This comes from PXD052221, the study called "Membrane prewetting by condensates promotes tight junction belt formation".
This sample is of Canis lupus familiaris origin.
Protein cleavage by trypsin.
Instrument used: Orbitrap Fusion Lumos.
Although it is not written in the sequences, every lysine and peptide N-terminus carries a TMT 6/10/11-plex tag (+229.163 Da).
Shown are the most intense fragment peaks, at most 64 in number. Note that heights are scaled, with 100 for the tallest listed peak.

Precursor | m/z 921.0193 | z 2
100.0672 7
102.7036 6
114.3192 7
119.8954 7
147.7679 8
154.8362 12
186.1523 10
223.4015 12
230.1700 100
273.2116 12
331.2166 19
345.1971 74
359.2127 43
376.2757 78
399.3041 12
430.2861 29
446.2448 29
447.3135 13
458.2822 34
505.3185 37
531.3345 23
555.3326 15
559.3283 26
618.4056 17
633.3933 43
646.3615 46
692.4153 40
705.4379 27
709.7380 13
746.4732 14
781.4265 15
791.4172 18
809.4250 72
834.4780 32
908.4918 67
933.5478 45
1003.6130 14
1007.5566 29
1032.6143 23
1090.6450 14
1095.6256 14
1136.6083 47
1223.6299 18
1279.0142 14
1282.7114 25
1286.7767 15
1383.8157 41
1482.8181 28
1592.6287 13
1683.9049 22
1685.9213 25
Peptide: ESLSYVVESIEK
Confidence: very high, 99%
Next best: none found
Molecular formula: C77[13C]8H139N15[15N]2O27 | Precursor error: +0.3 ppm | Bond coverage: 11 of 11 | Precursor neutral mass: 1840.024 Da
Labelled peaks: whole tag = 230.1700, a1 = 331.2166, b1 = 359.2127, y1 = 376.2757, b2 = 446.2448, y2 = 505.3185, a3 = 531.3345, b3 = 559.3283, y3 = 618.4056, b4 = 646.3615, y4 = 705.4379, a5 = 781.4265, b5-H2O = 791.4172, b5 = 809.4250, y5 = 834.4780, b6 = 908.4918, y6 = 933.5478, b7 = 1007.5566, y7 = 1032.6143, b8 = 1136.6083, b9 = 1223.6299, y9 = 1282.7114, y11 = 1482.8181